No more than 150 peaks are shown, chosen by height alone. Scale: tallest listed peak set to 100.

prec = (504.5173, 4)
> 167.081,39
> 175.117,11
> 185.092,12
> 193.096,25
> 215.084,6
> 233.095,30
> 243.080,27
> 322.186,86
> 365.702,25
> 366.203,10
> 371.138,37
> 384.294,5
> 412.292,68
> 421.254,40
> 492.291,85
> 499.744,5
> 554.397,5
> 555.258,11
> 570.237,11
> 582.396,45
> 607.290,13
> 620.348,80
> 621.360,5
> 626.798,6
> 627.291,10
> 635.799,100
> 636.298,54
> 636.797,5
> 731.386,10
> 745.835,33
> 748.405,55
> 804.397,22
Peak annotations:
y7+ 804.40
y9++ +GH 499.74
y11++ +SQ 607.29
y12++ +G 635.80
y14++ +GY 745.84
b4+ 412.29
b6+ +IG 582.40
y10-NH3++ 555.26
y12-H2O++ 626.80
y12-NH3++ 627.29
a4+ 384.29
a6+ 554.40
y12++ 13C 636.30
y12++ 13C2 636.80
Ranked matches:
- KVAIIGYGSQGHAQAC(cam)NLK [probable, 90%]
Bond coverage: 7 of 18; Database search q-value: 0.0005; From protein: Ketol-acid reductoisomerase (NADP(+)) (ilvC, Q88DZ0); Protein's organism: Pseudomonas putida; Measured neutral mass: 2014.040 Da

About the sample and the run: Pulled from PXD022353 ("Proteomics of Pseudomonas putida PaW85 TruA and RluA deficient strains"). The biological source of the sample is Pseudomonas putida KT2440. The protease used was trypsin. MS instrument: LTQ Orbitrap XL.